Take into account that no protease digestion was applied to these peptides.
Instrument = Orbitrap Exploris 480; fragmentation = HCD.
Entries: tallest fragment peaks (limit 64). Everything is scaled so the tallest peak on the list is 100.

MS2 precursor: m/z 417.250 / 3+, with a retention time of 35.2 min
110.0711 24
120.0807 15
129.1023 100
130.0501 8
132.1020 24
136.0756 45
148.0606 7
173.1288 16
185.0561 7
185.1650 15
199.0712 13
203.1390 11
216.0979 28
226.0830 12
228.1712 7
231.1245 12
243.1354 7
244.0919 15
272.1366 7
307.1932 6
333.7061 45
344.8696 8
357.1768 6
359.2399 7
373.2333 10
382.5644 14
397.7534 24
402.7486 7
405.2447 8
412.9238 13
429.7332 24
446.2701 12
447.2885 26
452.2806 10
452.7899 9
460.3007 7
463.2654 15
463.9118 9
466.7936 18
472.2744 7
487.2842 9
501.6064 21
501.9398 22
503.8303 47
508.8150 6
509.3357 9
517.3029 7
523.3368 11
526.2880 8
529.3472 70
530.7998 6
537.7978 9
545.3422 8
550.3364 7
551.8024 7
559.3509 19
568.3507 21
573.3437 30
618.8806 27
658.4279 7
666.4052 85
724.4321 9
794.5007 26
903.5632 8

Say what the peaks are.
| m/z | ion |
|---|---|
| 132.1020 | y1 |
| 203.1390 | y2 |
| 359.2399 | y3 |
| 529.3472 | y5 |
| 666.4052 | y6 |
| 333.7061 | y6^2 |
| 794.5007 | y7 |
| 397.7534 | y7^2 |
| 447.2885 | y8^2 |
| 503.8303 | y9^2 |
| 568.3507 | y10^2 |
| 244.0919 | b2 |
| 357.1768 | b3 |
| 559.3509 | y10-18^2 |
| 226.0830 | b2-18 |
| 216.0979 | a2 |
| 228.1712 | int VK |
| 243.1354 | int EL |
| 110.0711 | imm. H |

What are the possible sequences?
NELVKHGLRAL
Probability: 99%
Could also be: none in contention